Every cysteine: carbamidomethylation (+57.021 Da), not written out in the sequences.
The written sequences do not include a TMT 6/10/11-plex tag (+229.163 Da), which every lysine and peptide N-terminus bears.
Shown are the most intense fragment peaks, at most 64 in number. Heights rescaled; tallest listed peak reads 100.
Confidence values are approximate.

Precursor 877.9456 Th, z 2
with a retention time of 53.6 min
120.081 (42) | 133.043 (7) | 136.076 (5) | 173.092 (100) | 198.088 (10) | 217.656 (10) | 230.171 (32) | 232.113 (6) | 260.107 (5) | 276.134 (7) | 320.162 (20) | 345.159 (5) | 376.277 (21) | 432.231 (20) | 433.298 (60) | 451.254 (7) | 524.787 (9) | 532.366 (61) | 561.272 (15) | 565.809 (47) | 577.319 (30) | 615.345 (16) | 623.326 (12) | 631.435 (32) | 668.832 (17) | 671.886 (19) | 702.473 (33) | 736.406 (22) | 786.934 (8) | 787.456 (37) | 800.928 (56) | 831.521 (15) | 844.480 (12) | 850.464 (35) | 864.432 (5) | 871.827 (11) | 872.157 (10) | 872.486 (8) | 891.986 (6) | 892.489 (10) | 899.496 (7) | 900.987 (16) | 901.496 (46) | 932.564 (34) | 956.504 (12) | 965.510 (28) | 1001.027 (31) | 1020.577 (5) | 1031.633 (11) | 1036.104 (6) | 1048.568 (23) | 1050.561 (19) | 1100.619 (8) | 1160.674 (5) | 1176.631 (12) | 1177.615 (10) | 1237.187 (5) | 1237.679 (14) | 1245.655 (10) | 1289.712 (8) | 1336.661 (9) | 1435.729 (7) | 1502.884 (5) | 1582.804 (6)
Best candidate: FAEPIGGFQCVFPG (confidence 0.99)
Modified residues: only the fixed ones; Elemental formula: C80[13C]4H120N17[15N]O21S; Monoisotopic mass: 1753.8701 Da; Error: +3.7 ppm; Explained intensity: 32%; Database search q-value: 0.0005; From protein: Protein phosphatase methylesterase 1 (Ppme1, Q4FZT2); Location: 372-385; Species: Rattus norvegicus; Observed mass: 1753.877 Da; Cleavage: one end was not made by the enzyme; Stretches of unproven order: F1-E3, P4-I5, P13-G14
Fragment annotation:
173.092  y2
320.162  y3
577.319  b3
787.456  b5
844.480  b6
901.496  b7
1048.568  b8
1176.631  b9
1336.661  b10
1435.729  b11
1582.804  b12
1020.577  a8
120.081  imm. F
133.043  imm. C(cam)
230.171  whole tag

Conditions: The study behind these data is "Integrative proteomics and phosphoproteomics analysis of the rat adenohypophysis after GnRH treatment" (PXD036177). The sample derives from Rattus norvegicus. Conditions of this sample: material: adenohypophysis; multiplexed conditions: negative control and GnRH (gonadorelin) treated. Protein cleavage by trypsin. Instrument and fragmentation method: Q Exactive HF, HCD.